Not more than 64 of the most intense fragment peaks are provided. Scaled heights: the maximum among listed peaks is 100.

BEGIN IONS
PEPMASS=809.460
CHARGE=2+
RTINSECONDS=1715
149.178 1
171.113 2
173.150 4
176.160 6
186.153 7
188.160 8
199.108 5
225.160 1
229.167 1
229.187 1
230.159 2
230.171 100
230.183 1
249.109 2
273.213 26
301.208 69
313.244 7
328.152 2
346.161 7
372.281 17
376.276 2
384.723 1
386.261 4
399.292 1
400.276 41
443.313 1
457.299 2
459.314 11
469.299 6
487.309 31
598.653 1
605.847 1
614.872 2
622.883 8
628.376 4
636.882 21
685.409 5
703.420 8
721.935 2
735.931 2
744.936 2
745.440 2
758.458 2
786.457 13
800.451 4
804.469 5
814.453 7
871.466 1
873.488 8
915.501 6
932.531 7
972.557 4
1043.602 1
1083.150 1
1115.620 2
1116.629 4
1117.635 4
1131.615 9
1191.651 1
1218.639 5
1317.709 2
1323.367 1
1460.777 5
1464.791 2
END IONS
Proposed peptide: [TMT6plex]-AVSPTETK[TMT6plex]PTE
Probability correct: 99%
Also possible: none close
PTMs: a TMT 6/10/11-plex tag on the N-terminus and a TMT 6/10/11-plex tag on K8 | Elemental formula: C65[13C]8H122N14[15N]2O24 | Matched intensity: 77% | Backbone bonds with an ion: 9 of 10 | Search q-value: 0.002 | Residues the ladder does not order: P4-T5
Marked peaks:
  171.11 int PT-CO
  199.11 int PT
  230.17 cleaved tag
  249.11 y_2+
  273.21 a_1+
  301.21 b_1+
  328.15 y_3-H2O+
  346.16 y_3+
  372.28 a_2+
  400.28 b_2+
  459.31 a_3+
  469.30 b_3-H2O+
  487.31 b_3+
  636.88 b_8++
  685.41 b_5+
  703.42 y_4+
  735.93 b_10++
  786.46 y_5-H2O+
  800.45 parent-H2O++
  804.47 y_5+
  814.45 b_6+
  915.50 b_7+
  1131.62 y_8+
  1218.64 y_9+
  1317.71 y_10+

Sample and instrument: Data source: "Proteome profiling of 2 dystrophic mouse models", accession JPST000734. The sample was taken from Mus musculus. Muscle cryosections lysed in SDS, filter-aided digestion with trypsin, TMT10plex labelling, IPG-IEF pH 3.7-4.9 peptide fractionation; nanoLC C18 with DMSO/formic acid gradient, Q Exactive data-dependent top-5 HCD. The proteins underwent trypsin digestion. Fragmentation was carried out by HCD, with Q Exactive as the instrument.